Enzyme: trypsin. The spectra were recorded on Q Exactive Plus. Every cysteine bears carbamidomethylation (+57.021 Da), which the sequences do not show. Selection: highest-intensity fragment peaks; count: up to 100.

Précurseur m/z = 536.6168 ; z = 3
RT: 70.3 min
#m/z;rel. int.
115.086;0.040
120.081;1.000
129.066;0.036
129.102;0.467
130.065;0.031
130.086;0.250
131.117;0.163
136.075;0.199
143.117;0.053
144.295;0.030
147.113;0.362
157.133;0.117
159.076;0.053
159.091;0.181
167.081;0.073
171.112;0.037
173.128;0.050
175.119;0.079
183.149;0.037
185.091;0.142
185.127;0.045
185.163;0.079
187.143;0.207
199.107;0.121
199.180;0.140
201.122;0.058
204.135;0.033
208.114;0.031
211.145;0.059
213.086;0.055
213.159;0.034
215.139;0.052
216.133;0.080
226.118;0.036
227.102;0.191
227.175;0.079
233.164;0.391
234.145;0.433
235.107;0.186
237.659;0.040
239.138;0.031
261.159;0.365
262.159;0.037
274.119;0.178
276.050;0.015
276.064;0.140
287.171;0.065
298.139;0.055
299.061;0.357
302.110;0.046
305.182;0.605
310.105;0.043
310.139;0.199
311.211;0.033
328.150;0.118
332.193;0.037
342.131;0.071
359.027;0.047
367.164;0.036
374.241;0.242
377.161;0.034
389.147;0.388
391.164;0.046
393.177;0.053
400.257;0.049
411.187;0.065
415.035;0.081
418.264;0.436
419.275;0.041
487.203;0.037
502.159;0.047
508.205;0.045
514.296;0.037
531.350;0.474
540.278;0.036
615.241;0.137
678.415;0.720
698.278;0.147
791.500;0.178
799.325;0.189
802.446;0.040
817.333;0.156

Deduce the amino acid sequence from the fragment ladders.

The precursor ion (m/z 536.6168, charge 3+) has a neutral mass of 1606.829 Da.

y ions, from the C-terminus, starting at water plus a proton (19.018):
y1 147.113: +128.095 = K
y2 234.145: +87.032 = S
y3 305.182: +71.037 = A
y4 418.264: +113.082 = L/I
y5 531.350: +113.086 = L/I
y6 678.415: +147.065 = F
y7 791.500: +113.085 = L/I
The whole peptide (MH+) lies 816.34 above the last y ion, matching a gap, not read here

In the b series, reading runs from the N-terminus and begins at a proton (1.007):
b2 274.119: +273.112 = possibly C(+57.02) + L/I, or S + W (order not shown)
b3 389.147: +115.028 = D
b5 615.241: +226.094 = possibly E + P (order not shown)
b7 817.333: +202.092 = possibly A + M, or T + T (order not shown)

Reading, N- to C-terminus: [273.112]D[226.094][202.092]LFLLASK (unresolved stretches are given as masses). L = Leu or Ile.

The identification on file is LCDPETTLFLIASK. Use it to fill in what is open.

LC(cam) weighs 273.115, for the gap of 273.112.
PE weighs 226.095, for the gap of 226.094.
TT weighs 202.095, for the gap of 202.092.
The whole peptide comes to 1606.828 Da, against 1606.829 measured.

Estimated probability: 99%
Peak annotations:
ion	m/z
Imm-F	120.08
y6	678.42
y3	305.18
y5	531.35
y1-H2O	129.10
y4	418.26
y2	234.15
internal-LF-CO	233.16
b3	389.15
internal-LF	261.16
y1	147.11
y1-NH3	130.09
internal-LFL	374.24
internal-TL-CO	187.14
internal-PET-H2O	310.14
internal-PE	227.10
b7-H2O	799.33
b2	274.12
y7	791.50
b7	817.33
b6-H2O	698.28
internal-DP-CO	185.09
internal-CD	276.06
internal-LI-CO	199.18
b5	615.24
internal-PE-CO	199.11
internal-PET	328.15
internal-IA-CO	157.13
y2-H2O	216.13
internal-LI	227.18
internal-DPE	342.13
y3-H2O	287.17
y4-NH3++	201.12
internal-DP	213.09
internal-AS	159.08
internal-TL	215.14
y4-H2O	400.26
internal-CDPE	502.16
internal-IA	185.13